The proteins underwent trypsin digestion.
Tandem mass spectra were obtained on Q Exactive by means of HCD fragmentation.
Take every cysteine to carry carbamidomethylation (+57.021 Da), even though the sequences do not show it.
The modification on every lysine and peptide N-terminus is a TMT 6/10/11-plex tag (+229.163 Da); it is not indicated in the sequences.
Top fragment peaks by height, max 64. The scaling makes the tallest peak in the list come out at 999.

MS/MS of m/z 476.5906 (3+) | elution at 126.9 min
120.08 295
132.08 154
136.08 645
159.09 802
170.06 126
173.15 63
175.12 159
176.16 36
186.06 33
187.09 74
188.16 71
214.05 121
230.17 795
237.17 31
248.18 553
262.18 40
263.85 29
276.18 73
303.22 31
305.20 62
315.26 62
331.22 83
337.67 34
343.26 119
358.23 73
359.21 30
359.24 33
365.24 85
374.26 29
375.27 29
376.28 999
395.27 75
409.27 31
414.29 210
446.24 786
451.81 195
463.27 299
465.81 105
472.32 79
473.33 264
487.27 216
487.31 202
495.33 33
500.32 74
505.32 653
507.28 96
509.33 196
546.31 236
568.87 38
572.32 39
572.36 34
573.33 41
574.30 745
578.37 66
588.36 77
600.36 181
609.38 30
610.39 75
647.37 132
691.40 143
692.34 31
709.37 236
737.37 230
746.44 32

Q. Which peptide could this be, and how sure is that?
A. TDQYWEK (prob. 0.95)

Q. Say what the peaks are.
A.
imm(Y): 136.08
imm(W): 159.09
whole tag: 230.17
a1: 303.22
b1: 331.22
y1: 376.28
b2: 446.24
y2-H2O: 487.31
y2: 505.32
a3: 546.31
b3: 574.30
y3: 691.40
a4: 709.37
b4: 737.37

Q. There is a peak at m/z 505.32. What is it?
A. The ion y2 accounts for m/z 505.32: the last 2 residues (EK), charge 1+.

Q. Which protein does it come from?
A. Cathepsin B (CTSB, P07858), residues 332 to 338.

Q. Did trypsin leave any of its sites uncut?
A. None present.